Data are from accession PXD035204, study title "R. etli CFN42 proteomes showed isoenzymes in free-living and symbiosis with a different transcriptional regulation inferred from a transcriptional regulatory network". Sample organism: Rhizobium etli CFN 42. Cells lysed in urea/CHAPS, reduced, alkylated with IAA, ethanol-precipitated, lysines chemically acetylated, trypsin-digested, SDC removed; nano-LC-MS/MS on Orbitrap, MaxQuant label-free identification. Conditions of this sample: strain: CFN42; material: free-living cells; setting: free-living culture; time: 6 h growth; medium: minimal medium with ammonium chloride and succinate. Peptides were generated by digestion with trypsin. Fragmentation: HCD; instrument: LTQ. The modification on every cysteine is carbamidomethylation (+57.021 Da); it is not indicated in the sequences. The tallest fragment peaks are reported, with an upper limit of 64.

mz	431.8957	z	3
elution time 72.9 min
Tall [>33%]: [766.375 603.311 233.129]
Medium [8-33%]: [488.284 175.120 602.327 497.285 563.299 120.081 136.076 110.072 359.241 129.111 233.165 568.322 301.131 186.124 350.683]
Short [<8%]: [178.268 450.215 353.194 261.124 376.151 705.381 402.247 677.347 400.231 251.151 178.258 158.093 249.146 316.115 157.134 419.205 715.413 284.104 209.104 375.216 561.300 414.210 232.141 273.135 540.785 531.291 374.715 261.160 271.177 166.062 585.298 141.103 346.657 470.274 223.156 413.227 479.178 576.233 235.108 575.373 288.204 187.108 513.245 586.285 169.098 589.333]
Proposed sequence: NVDFIHAPPQR
Estimated probability: 99%
Theoretical neutral mass: 1292.6626 Da
Intensity explained: 19%
Bond coverage: 6 of 10
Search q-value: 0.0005
Protein match: Probable oligopeptide ABC transporter, permease protein (RHE_PE00039, Q2K034)
Location: 83-93
Measured neutral mass: 1292.665 Da
Stretches of unproven order: N1-V2, D3-I5, P9-Q10
Peak labels:
immonium H: 110.072
immonium F: 120.081
y1-NH3: 158.093
y1: 175.120
a2: 186.124
y4 2+: 249.146
y6 2+: 353.194
y3: 400.231
y4: 497.285
y9 2+: 540.785
y5: 568.322
y6: 705.381